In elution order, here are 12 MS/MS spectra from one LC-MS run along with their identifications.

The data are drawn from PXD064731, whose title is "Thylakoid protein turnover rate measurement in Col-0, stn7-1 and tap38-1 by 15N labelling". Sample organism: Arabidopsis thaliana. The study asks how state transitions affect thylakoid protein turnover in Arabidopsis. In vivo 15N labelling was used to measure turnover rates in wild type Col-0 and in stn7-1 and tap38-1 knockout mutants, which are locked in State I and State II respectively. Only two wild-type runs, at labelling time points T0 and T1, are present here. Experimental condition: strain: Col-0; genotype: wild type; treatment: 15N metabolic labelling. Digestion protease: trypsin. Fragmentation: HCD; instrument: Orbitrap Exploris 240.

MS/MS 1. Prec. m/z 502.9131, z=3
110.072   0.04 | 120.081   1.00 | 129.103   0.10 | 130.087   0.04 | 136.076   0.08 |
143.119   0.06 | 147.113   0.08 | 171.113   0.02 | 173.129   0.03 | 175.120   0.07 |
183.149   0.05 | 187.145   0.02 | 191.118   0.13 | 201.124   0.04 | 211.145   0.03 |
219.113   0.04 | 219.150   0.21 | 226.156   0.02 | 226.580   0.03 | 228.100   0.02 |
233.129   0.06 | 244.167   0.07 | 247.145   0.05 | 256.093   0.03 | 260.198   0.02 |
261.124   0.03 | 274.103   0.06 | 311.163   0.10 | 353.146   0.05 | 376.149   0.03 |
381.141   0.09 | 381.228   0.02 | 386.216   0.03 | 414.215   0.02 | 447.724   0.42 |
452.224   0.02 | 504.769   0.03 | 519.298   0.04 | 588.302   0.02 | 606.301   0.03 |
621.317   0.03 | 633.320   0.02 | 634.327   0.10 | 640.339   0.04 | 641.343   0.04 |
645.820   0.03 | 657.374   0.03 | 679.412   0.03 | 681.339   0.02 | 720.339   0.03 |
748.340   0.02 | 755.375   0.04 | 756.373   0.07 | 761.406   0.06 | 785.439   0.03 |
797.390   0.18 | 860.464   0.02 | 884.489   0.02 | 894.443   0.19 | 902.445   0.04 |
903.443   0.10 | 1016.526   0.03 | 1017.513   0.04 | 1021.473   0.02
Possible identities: {"FADGTLFDSSYKR": "high"}
Formula: C68H99N17O22
Protein: Photosynthetic NDH subunit of lumenal location 4, chloroplastic (PNSL4, Q9SCY3)
Neutral mass: 1505.717 Da
Annotation:
y1: 175.120
y5: 640.339
y6: 755.375
y7: 902.445
b2: 219.113
a2: 191.118
int DGT-H2O: 256.093
int DGT: 274.103
F immonium: 120.081
Y immonium: 136.076

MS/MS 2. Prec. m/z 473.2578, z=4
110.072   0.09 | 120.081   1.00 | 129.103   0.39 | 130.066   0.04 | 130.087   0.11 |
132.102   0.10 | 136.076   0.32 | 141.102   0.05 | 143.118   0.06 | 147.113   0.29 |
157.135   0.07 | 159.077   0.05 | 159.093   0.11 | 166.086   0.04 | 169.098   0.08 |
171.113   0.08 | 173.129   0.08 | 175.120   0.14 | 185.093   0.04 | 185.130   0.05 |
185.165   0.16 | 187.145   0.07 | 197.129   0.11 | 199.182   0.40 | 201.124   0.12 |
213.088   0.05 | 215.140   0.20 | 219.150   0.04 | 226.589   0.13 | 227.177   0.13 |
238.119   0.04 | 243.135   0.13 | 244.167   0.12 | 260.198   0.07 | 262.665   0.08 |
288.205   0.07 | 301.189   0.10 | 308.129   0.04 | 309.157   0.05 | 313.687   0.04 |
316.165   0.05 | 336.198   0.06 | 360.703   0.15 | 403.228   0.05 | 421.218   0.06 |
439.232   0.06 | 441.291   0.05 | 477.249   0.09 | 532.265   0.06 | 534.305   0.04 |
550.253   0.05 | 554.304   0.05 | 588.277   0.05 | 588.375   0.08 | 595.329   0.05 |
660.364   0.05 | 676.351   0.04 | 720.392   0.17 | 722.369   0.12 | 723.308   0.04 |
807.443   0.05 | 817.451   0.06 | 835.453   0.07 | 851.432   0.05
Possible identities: {"KMEAQILELEEKFPGK": "high"}
Formula: C85H140N20O26S
Neutral mass: 1889.002 Da
Annotation:
y1: 147.113
y3: 301.189
y10 2+: 595.329
b5: 588.277
y1-H2O: 129.103
y1-NH3: 130.087
F immonium: 120.081

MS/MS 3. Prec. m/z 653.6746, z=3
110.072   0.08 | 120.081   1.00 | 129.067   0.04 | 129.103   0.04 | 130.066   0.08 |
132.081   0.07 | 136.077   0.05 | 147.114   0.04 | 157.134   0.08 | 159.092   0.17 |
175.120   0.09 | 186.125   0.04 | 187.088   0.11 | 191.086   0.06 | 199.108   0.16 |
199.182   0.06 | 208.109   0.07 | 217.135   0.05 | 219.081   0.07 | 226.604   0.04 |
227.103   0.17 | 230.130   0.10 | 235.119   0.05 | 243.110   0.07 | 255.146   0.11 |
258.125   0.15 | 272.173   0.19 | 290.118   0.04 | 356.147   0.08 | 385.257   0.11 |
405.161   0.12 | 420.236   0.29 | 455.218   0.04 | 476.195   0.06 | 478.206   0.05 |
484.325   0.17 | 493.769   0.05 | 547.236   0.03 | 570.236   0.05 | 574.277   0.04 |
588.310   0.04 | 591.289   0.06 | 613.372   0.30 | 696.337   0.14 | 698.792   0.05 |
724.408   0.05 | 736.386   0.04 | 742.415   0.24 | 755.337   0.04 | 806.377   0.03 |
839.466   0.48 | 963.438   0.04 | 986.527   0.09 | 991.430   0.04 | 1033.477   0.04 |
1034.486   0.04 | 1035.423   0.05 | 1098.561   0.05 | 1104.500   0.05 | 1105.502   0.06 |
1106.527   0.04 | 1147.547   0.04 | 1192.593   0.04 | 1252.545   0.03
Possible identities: {"GANVLLPFGFHC[Carbamidomethyl]TGMPIK": "high"}
Formula: C90H139N23O22S2
Neutral mass: 1958.002 Da
Annotation:
y1: 147.114
y10: 1147.547
y10 2+: 574.277
y12 2+: 696.337
b2: 129.067
b3: 243.110
y1-H2O: 129.103
int TGM: 290.118
H immonium: 110.072
F immonium: 120.081

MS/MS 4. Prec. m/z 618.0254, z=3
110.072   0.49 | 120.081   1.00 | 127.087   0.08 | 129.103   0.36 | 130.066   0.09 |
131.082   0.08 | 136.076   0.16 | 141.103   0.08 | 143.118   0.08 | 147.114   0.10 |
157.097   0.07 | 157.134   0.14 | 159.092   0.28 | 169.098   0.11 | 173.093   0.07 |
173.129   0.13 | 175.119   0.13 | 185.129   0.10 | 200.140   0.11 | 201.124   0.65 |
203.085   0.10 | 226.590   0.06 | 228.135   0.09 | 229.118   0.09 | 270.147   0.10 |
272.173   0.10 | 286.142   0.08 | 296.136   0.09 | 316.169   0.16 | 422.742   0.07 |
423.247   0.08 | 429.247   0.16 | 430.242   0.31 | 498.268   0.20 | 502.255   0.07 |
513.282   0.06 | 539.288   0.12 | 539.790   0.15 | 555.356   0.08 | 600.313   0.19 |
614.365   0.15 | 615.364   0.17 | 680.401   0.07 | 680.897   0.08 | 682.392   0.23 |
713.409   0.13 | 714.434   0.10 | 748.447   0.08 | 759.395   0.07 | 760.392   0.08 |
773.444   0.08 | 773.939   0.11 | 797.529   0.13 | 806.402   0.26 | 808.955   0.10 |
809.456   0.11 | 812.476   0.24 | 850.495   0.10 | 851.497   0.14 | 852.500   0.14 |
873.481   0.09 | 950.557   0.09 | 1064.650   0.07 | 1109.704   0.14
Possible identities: {"DIGASLADPSKPLLLSVR": "high"}
Formula: C82H142N22O26
Neutral mass: 1851.054 Da
Annotation:
y1: 175.119
y7: 797.529
y10: 1109.704
y10 2+: 555.356
y14 2+: 748.447
y16 2+: 812.476
b2: 229.118
b3: 286.142
b6-H2O: 539.288
a2: 201.124

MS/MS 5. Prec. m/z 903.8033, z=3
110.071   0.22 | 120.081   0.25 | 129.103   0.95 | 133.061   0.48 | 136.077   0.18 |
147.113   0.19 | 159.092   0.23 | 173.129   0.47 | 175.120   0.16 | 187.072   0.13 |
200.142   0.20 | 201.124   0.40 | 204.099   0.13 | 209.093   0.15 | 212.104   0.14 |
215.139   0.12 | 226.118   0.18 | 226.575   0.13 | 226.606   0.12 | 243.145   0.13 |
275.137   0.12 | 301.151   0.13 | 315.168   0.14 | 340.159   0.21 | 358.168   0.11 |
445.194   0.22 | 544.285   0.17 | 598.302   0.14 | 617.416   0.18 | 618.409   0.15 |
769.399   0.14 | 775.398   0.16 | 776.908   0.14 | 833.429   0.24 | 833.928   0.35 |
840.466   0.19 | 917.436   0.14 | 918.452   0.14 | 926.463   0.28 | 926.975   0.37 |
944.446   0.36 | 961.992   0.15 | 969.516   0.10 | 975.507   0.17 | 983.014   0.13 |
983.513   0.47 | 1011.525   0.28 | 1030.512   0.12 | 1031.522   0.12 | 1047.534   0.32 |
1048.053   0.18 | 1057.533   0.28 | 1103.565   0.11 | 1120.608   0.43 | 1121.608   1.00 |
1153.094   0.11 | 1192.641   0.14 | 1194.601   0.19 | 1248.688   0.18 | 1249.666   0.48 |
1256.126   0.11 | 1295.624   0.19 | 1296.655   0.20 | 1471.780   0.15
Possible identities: {"AKDFNIVLDDVAITHLSYGVEFSR": "high"}
Formula: C123H189N31O38
Protein: Prohibitin-3, mitochondrial (PHB3, O04331)
Neutral mass: 2708.388 Da
Annotation:
y1: 175.120
y8: 944.446
y9: 1057.533
y10: 1194.601
y11: 1295.624
b2: 200.142
b3: 315.168
H immonium: 110.071
F immonium: 120.081
Y immonium: 136.077

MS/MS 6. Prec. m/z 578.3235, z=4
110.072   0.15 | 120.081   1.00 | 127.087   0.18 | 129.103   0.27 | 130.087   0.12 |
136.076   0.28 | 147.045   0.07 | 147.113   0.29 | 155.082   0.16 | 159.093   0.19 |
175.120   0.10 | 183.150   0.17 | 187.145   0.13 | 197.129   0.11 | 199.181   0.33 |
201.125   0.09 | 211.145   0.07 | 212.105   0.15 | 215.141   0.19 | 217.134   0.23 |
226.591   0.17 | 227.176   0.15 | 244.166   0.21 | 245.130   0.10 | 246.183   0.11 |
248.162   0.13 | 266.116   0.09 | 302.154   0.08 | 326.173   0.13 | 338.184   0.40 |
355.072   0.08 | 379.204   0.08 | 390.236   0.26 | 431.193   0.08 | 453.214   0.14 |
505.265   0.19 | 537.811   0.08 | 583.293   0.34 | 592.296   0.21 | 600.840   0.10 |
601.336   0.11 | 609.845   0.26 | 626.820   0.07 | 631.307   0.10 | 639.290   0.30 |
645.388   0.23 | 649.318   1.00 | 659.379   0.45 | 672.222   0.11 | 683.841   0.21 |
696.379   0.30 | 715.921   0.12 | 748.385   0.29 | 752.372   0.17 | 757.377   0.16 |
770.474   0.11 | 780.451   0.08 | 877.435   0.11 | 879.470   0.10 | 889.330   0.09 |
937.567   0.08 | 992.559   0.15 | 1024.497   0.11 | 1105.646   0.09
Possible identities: {"RPWILASLHSGVIQLWDYR": "very high"}
Formula: C109H164N30O26
Neutral mass: 2309.265 Da
Annotation:
y1: 175.120
y2: 338.184
y3: 453.214
y4: 639.290
y5: 752.372
y15 2+: 879.470
b8: 937.567
b9 2+: 537.811
b11 2+: 609.845
b12 2+: 659.379
b13 2+: 715.921
b11-H2O 2+: 600.840
b11-NH3 2+: 601.336
H immonium: 110.072
Y immonium: 136.076
W immonium: 159.093

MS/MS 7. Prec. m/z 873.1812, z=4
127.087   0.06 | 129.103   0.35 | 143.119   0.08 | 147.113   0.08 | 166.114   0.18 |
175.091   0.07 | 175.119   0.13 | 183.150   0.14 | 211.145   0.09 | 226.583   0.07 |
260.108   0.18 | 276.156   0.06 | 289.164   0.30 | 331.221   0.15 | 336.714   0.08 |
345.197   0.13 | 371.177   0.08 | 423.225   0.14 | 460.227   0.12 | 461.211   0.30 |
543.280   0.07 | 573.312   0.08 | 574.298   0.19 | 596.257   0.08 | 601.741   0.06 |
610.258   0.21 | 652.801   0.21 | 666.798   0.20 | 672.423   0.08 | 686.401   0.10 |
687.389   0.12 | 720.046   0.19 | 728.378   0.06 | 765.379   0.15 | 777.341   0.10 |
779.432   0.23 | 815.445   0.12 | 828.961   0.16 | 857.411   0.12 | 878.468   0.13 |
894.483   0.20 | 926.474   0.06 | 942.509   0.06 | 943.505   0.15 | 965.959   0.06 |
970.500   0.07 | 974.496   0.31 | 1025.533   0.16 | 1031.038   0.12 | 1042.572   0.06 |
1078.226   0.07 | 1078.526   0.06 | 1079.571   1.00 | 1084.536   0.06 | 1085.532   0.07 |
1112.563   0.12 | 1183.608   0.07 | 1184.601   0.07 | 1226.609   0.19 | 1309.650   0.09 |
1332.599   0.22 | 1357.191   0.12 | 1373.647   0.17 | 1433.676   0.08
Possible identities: {"KMDNC[Carbamidomethyl]KPC[Carbamidomethyl]GGAIPLC[Carbamidomethyl]MVGEFNLPLDIIDRR": "high"}
Formula: C148H245N43O44S5
Protein: Geranylgeranyl diphosphate reductase, chloroplastic (CHLP, Q9CA67)
Neutral mass: 3488.696 Da
Annotation:
y1: 175.119
y2: 331.221
y2 2+: 166.114
y5: 672.423
y5 2+: 336.714
y11 2+: 686.401
y13 2+: 779.432
y14 2+: 828.961
y15 2+: 894.483
y16 2+: 974.496
y17 2+: 1031.038
y18 2+: 1079.571
y18 3+: 720.046
y24 2+: 1357.191
b6: 777.341
b11 2+: 610.258
b12: 1332.599
b12 2+: 666.798
b11-NH3 2+: 601.741
int IP-CO: 183.150
int IP: 211.145
int PLC[Carbamidomethyl]: 371.177
Probable second peptide in the scan: AMGIM[Oxidation]NSFINDIFEK, charge 2, m/z 873.42; its peaks: y1 147.113, b3 260.108, y2 276.156, y3 423.225, y6 765.379, y7 878.468, y8 1025.533, y9 1112.563, y10 1226.609, y11 1373.647

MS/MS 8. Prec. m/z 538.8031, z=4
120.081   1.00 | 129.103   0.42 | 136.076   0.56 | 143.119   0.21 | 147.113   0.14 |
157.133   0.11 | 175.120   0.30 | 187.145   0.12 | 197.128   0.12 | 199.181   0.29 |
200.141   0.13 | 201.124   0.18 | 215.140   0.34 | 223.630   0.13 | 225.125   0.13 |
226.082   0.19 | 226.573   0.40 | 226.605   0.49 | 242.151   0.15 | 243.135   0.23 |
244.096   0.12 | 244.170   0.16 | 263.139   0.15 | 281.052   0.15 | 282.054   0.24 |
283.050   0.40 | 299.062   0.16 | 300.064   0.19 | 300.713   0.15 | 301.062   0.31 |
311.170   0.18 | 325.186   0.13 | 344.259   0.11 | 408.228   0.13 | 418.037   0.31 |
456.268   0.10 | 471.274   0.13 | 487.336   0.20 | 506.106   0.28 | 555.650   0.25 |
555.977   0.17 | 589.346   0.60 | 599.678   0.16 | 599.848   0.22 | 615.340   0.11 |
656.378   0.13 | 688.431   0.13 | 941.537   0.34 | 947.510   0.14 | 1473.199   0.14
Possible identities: {"ENLIEELLKEPDELAIKR": "high"}
Formula: C95H162N24O32
Neutral mass: 2151.183 Da
Annotation:
y1: 175.120
y4: 487.336
y4 2+: 244.170
y5 2+: 300.713
y8: 941.537
y8 2+: 471.274
y10 2+: 599.848
y11 2+: 656.378
b2: 244.096
y3-NH3 2+: 200.141
b2-H2O: 226.082

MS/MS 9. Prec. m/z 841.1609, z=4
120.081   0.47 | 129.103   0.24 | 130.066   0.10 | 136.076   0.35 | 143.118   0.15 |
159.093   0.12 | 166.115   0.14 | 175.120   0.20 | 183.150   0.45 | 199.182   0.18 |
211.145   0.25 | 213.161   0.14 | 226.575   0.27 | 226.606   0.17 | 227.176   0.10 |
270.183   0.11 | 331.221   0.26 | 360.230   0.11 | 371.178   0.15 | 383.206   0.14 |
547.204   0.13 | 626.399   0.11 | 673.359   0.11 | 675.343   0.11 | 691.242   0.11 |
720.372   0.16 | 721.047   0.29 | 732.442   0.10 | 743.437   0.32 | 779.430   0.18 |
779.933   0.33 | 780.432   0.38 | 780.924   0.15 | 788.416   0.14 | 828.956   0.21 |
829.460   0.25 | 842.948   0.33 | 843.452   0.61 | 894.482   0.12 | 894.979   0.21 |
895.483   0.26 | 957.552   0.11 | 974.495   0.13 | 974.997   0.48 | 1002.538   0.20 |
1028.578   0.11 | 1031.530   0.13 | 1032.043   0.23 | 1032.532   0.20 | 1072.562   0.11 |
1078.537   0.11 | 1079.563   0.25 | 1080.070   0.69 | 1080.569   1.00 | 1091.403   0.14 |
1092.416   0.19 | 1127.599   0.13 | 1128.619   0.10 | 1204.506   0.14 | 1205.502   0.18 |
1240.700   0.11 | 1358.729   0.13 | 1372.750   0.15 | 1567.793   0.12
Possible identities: {"MDNC[Carbamidomethyl]KPC[Carbamidomethyl]GGAIPLC[Carbamidomethyl]MVGEFNLPLDIIDRR": "high"}
Formula: C142H233N41O43S5
Protein: Geranylgeranyl diphosphate reductase, chloroplastic (CHLP, Q9CA67)
Neutral mass: 3360.614 Da
Annotation:
y1: 175.120
y2: 331.221
y2 2+: 166.115
y13 2+: 779.430
y14 2+: 828.956
y15 2+: 894.482
y16 2+: 974.495
y18 2+: 1079.563
b10: 1091.403
b11: 1204.506
y19-NH3 2+: 1127.599
F immonium: 120.081
y13 2+ M+1: 779.933
y13 2+ M+2: 780.432
y14 2+ M+1: 829.460
y15 2+ M+1: 894.979
y15 2+ M+2: 895.483
b10 M+1: 1092.416
b11 M+1: 1205.502

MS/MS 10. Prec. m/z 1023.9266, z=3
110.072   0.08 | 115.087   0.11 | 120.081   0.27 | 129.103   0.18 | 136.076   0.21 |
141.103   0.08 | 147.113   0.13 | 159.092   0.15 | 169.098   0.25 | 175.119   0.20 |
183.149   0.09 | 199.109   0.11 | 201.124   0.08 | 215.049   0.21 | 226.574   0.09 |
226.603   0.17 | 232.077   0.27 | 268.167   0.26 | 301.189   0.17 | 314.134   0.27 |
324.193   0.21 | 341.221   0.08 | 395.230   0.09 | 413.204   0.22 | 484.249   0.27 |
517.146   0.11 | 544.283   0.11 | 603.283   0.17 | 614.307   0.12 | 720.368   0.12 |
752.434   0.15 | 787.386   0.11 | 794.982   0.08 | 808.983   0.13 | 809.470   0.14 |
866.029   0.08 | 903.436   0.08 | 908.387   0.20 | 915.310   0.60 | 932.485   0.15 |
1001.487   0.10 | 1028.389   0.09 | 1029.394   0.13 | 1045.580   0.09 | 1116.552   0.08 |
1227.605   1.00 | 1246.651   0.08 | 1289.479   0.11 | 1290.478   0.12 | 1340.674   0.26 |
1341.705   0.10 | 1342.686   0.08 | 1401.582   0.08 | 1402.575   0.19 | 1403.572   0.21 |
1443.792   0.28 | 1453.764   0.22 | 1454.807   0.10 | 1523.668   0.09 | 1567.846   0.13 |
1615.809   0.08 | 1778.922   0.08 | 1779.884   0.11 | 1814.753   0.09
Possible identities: {"[Gln->pyro-Glu]-QVLANGKKGALNVGAVLILPEGFELAPPDR": "high"}
Formula: C140H229N37O40
Neutral mass: 3068.758 Da
Annotation:
y1: 175.119
y4: 484.249
y9: 1001.487
y11: 1227.605
y11 2+: 614.307
y12: 1340.674
y13: 1453.764
b3: 324.193
b4: 395.230
b16 2+: 752.434
b17 2+: 808.983
int GAVL: 341.221
F immonium: 120.081

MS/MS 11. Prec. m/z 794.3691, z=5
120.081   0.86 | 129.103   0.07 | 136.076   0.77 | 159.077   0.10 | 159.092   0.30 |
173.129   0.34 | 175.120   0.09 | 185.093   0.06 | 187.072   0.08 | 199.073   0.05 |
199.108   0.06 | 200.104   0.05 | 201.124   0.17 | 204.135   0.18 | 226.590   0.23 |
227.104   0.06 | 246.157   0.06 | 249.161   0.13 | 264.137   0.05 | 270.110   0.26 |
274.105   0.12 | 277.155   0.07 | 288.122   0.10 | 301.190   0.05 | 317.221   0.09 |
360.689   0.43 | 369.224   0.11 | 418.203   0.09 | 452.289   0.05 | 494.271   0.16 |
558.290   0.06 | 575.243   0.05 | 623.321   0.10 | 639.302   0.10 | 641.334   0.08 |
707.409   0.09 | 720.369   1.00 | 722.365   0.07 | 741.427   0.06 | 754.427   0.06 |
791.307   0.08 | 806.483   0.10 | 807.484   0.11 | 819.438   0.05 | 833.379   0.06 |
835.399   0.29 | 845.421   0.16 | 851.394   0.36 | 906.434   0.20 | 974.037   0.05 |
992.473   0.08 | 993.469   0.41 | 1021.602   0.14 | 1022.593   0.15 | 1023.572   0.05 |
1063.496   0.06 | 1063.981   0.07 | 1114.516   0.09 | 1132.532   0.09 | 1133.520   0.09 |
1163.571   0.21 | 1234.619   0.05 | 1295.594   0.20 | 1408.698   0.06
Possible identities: {"YLGPFSGEPPSYLTGEFPGDYGWDTAGLSADPETFAR": "high"}
Formula: C183H251N41O59
Neutral mass: 3966.809 Da
Annotation:
y1: 175.120
y2: 246.157
y4: 494.271
y5: 623.321
y6: 720.369
y6 2+: 360.689
y7: 835.399
y7 2+: 418.203
y8: 906.434
y9: 993.469
y11: 1163.571
y12: 1234.619
y20 2+: 1063.496
b2: 277.155
b7: 722.365
b8: 851.394
b11: 1132.532
b12: 1295.594
b13: 1408.698
b8-H2O: 833.379
b11-H2O: 1114.516
a2: 249.161
int TG: 159.077
int LS-CO: 173.129
int PS: 185.093
int GE: 187.072
int EP-CO: 199.108
int LS: 201.124
int EP: 227.104
int PGD: 270.110
int SGE: 274.105
int TGE: 288.122
F immonium: 120.081
Y immonium: 136.076
W immonium: 159.092

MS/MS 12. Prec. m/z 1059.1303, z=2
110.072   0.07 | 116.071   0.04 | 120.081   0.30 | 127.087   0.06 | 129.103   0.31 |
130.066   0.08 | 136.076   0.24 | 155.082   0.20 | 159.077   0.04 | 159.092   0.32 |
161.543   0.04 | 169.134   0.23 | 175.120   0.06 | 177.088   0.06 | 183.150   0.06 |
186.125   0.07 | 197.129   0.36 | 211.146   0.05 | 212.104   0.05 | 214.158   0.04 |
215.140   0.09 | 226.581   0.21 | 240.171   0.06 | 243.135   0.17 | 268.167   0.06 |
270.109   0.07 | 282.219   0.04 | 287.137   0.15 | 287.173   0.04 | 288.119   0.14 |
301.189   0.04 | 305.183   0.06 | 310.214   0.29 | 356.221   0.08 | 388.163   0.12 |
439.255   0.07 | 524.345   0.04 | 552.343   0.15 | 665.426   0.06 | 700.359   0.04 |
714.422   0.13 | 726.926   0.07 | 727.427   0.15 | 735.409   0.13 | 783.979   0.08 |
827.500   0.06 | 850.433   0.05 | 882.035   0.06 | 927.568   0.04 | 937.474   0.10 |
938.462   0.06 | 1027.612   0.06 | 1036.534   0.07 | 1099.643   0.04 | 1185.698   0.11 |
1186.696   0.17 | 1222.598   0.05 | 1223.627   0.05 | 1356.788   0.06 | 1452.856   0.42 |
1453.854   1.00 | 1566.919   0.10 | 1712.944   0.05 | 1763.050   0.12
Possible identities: {"ELLPVLPGISATVLPEILSR": "high"}
Formula: C98H169N23O28
Neutral mass: 2116.246 Da
Annotation:
y1: 175.120
y6: 714.422
y7: 827.500
y9: 1027.612
y11: 1185.698
y14: 1452.856
y14 2+: 726.926
b2: 243.135
b3: 356.221
b5: 552.343
b6: 665.426
a2: 215.140
a5: 524.345